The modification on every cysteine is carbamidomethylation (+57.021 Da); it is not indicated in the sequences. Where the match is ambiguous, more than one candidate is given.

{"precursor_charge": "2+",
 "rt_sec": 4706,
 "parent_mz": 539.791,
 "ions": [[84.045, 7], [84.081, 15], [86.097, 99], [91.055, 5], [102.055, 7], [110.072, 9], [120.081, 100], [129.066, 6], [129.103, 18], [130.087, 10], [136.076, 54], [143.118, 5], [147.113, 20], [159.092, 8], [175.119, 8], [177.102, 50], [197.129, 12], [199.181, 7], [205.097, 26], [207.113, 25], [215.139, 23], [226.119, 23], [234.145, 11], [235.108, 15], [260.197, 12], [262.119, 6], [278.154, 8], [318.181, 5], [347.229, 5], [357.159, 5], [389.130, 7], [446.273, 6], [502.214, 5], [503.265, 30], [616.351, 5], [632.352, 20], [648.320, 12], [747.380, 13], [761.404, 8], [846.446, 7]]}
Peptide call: FGIIGTDDLK (confident, 99%)
Molecular formula: C49H79N11O16; Backbone bonds with an ion: 5 of 9; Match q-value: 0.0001; Order not fixed by the main ion series: F1-G2, G5-D8
Ion assignments: 147.113 -> y1; 260.197 -> y2; 648.320 -> y6; 761.404 -> y7; 205.097 -> b2; 318.181 -> b3; 129.103 -> y1-H2O; 130.087 -> y1-NH3; 177.102 -> a2; 389.130 -> internal GTDD; 84.081 -> imm K-NH3; 86.097 -> imm L/I; 120.081 -> imm F

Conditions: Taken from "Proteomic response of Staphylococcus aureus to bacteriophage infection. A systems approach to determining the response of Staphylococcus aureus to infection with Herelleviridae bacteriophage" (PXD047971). The sample was sourced from Staphylococcus aureus. The sample: strain: SA191REV (sequence type 239); material: cells; medium: LB. Enzyme: trypsin. Spectra were acquired on Q Exactive HF.